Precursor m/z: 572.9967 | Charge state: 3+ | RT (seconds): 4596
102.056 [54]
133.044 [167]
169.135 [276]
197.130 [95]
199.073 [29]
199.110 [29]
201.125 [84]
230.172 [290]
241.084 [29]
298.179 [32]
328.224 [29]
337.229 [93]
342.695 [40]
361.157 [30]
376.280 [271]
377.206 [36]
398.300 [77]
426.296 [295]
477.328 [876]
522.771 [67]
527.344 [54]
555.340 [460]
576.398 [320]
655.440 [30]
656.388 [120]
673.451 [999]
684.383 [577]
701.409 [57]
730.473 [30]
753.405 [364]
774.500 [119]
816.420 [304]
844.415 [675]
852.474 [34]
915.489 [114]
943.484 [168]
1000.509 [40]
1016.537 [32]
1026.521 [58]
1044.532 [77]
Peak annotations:
mz,ion
673.451,y4
477.328,y2
844.415,b5
684.383,b4
555.340,b3
576.398,y3
816.420,a5
426.296,b2
230.172,whole tag
169.135,PV-CO internal
376.280,y1
943.484,b6
133.044,imm(C(cam))
656.388,a4
774.500,y5
915.489,a6
197.130,PV internal
337.229,y4^2
201.125,VT internal
1044.532,b7
398.300,a2
1026.521,b7-H2O
102.056,imm(E)
527.344,a3
298.179,VTP internal
1016.537,a7
361.157,C[Carbamidomethyl]VT internal
655.440,y4-H2O
328.224,y4-H2O^2
199.110,TP internal
Suggested sequence: [TMT6plex]-PVEEC[Carbamidomethyl]VTPVTK[TMT6plex]
ID confidence: secure
Other candidates: none
Precursor mass error: +8.7 ppm
Share of listed intensity explained: 90%
Observed mass: 1715.968 Da
Order taken from the database: P1-V2

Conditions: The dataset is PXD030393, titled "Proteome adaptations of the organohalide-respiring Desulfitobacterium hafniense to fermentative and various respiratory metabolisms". This sample is of Desulfitobacterium hafniense DCB-2 origin. Sample details: strain: DCB-2; material: cells; extract: OFF-Gel peptide fraction; fraction: 01. Digestion protease: trypsin. Spectra were acquired by HCD fragmentation; the instrument was Orbitrap Fusion Lumos.